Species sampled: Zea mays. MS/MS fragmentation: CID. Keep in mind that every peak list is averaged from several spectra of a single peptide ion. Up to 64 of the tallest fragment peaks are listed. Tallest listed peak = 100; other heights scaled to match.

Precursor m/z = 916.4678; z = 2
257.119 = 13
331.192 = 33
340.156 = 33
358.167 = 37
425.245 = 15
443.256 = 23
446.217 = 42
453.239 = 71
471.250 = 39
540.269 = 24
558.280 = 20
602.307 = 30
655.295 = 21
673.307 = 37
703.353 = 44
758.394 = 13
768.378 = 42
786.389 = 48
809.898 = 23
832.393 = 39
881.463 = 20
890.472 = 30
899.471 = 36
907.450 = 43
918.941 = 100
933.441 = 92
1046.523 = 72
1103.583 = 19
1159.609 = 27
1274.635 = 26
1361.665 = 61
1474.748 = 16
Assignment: GGAATISDIITETGVDPSK
Assignment confidence: 0.99
Modified residues: none; Chemical formula: C77H130N20O31; Calculated mass: 1830.9211 Da; Share of listed intensity explained: 84%; Backbone bonds with an ion: 12 of 18; Order not fixed by the main ion series: G1-A4, G14-V15, P17-K19
Matched peaks:
257.119 = 13 (b4)
331.192 = 33 (y3)
340.156 = 33 (b5-H2O)
358.167 = 37 (b5)
425.245 = 15 (?)
443.256 = 23 (a6)
446.217 = 42 (y4)
453.239 = 71 (b6-H2O)
471.250 = 39 (b6)
540.269 = 24 (b7-H2O)
558.280 = 20 (b7)
602.307 = 30 (y6)
655.295 = 21 (b8-H2O)
673.307 = 37 (b8)
703.353 = 44 (y7)
758.394 = 13 (a9)
768.378 = 42 (b9-H2O)
786.389 = 48 (b9)
809.898 = 23 (?)
832.393 = 39 (y8)
881.463 = 20 (b10-H2O)
890.472 = 30 (?)
899.471 = 36 (b10)
907.450 = 43 (parent-H2O(2+))
918.941 = 100 (?)
933.441 = 92 (y9)
1046.523 = 72 (y10)
1103.583 = 19 (?)
1159.609 = 27 (y11)
1274.635 = 26 (y12)
1361.665 = 61 (y13)
1474.748 = 16 (y14)